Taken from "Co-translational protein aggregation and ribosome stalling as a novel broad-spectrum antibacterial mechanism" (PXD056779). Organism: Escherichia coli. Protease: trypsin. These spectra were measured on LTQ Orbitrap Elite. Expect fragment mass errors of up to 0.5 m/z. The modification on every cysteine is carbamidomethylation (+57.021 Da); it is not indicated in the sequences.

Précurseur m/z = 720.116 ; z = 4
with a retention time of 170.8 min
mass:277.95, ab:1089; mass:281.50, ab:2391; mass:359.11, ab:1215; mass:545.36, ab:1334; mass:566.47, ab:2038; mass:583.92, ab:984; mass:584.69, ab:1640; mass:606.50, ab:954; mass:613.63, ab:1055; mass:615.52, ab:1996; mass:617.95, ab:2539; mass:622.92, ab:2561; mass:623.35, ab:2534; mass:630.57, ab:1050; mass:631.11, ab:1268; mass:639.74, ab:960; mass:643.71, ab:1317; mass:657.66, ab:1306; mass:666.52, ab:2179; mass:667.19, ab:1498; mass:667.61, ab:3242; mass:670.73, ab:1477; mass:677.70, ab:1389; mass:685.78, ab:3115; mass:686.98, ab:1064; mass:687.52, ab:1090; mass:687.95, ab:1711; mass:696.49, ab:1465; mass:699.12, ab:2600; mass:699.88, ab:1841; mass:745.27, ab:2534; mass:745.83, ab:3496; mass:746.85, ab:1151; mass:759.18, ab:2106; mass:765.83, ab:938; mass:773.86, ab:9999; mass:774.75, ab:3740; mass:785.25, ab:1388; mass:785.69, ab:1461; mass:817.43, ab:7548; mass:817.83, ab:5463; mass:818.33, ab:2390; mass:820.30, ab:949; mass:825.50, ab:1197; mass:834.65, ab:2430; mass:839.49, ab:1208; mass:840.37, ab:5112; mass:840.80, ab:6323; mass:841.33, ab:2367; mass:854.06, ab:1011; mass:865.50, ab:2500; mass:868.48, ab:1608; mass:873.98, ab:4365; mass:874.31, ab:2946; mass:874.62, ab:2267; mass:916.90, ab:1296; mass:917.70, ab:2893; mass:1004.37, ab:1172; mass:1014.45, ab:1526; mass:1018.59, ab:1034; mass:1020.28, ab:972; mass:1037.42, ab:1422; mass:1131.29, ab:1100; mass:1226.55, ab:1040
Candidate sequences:
1) DGWFSKEPALLSGGVTVSGGHVYIGSEK 90%
Elemental formula: C130H197N33O41
Bond coverage: 10 of 27
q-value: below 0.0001
From protein: Outer membrane protein assembly factor BamB (bamB, P77774)
Residues the ladder does not order: D1-W3, F4-E7, P8-A9, G14-V15, T16-V22, Y23-I24, G25-K28
Fragment assignments:
* 359.11 = b3
* 566.47 = b10++
* 622.92 = b11++
* 666.52 = b12++
* 667.61 = y13++
* 696.49 = y6
* 745.83 = y15++
* 773.86 = y16++
* 817.43 = y17++
* 820.30 = b24+++
* 840.80 = y25+++
* 873.98 = y18++
* 1014.45 = y21++
* 1018.59 = b9
* 1226.55 = b11-H2O